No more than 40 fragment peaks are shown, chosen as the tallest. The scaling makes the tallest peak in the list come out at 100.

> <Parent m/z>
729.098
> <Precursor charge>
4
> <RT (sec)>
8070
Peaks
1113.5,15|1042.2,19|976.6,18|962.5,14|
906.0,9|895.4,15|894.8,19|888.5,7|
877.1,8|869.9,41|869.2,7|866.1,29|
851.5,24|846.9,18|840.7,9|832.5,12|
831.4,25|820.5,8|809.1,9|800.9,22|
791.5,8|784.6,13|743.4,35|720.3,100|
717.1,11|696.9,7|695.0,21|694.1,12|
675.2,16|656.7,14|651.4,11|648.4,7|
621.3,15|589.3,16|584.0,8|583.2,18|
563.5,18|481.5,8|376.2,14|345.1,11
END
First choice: [+229.1629]-VEYPIMYSTDPEN[+0.9840]GHIFNC[+57.0215]IQR
ID confidence: 65%
Close rivals: [+229.1629]-VEYPIMYSTDPENGHIFNC[+57.0215]IQ[+0.9840]R [10%]; [+229.1629]-VEYPIMYSTDPENGHIFN[+0.9840]C[+57.0215]IQR [5%]; none of these [20%]
The fragments leave the site open.
Explained peaks (first sequence): y12^2 = 743.4; y13^2 = 800.9; y14^2 = 851.5; y15^2 = 894.8; y16^2 = 976.6; y16^3 = 651.4; y17^2 = 1042.2; b3 = 621.3; b5 = 831.4; b6 = 962.5; y6-NH3 = 820.5; y11^2 or y17^3 = 695.0; b5+i = 832.5

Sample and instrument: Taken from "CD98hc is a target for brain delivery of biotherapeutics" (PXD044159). The sample analysed here came from Homo sapiens. The study engineers an Fc-based transport vehicle binding CD98hc (SLC3A2) to carry antibodies across the blood-brain barrier, and characterises its kinetics and biodistribution in knock-in mice and cynomolgus monkeys. These runs are TMT-multiplexed proteomics of isolated brain vessels (capillaries), likely used to profile membrane transporter targets such as CD98hc at the blood-brain barrier. The runs are two TMT sets, each split into 8 high-pH fractions. The protease here was trypsin. Instrument and fragmentation method: Orbitrap Fusion, CID. Low-resolution MS/MS; allow 0.5 m/z on fragment masses.